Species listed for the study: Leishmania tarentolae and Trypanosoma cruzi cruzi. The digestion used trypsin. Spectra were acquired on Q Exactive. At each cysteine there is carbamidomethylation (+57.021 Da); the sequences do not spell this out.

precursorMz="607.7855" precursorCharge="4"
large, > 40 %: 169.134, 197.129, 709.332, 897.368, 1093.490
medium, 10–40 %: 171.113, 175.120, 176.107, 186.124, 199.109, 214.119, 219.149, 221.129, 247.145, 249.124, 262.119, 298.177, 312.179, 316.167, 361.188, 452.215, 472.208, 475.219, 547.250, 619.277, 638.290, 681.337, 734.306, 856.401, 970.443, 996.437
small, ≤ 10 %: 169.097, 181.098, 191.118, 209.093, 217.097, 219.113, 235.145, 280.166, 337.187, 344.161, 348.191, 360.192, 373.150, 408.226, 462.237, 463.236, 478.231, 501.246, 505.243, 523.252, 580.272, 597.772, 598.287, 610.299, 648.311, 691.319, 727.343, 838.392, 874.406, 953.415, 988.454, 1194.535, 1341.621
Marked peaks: 169.097 (b3-H2O²⁺) | 169.134 (int. PV-CO) | 175.120 (y1) | 186.124 (int. NV-CO) | 191.118 (int. AF-CO) | 197.129 (int. PV) | 199.109 (a2) | 209.093 (b2-H2O) | 214.119 (int. NV) | 219.113 (int. AF) | 219.149 (int. VF-CO) | 221.129 (int. FT-CO) | 247.145 (int. VF) | 249.124 (int. FT) | 262.119 (int. FN) | 280.166 (int. TPV-H2O) | 298.177 (int. TPV) | 312.179 (y2) | 337.187 (b3-H2O) | 348.191 (int. VFT) | 360.192 (int. PVY) | 361.188 (int. FNV) | 373.150 (int. DWA) | 452.215 (b4-H2O) | 462.237 (int. NVFT) | 472.208 (y3) | 475.219 (int. PVYD) | 501.246 (int. KDWA) | 547.250 (y8²⁺) | 597.772 (y9²⁺) | 619.277 (y4) | 638.290 (b5-H2O) | 709.332 (b6-H2O) | 727.343 (b6) | 734.306 (y5) | 856.401 (b7-H2O) | 874.406 (b7) | 897.368 (y6) | 970.443 (b8-H2O) | 988.454 (b8) | 996.437 (y7) | 1093.490 (y8) | 1194.535 (y9) | 1341.621 (y10)
Candidates, best first:
#1 EPKDWAFNVFTPVYDFCHR | 0.99
PTMs: only the fixed ones | Calculated monoisotopic mass: 2427.1106 Da | Intensity explained: 86% | Bond coverage: 13 of 18 | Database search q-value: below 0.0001 | From protein: Ribosomal protein S8 (LtaPh_1808100, A0A640KDX6) | Location: 163-181 | Protein's organism: Leishmania tarentolae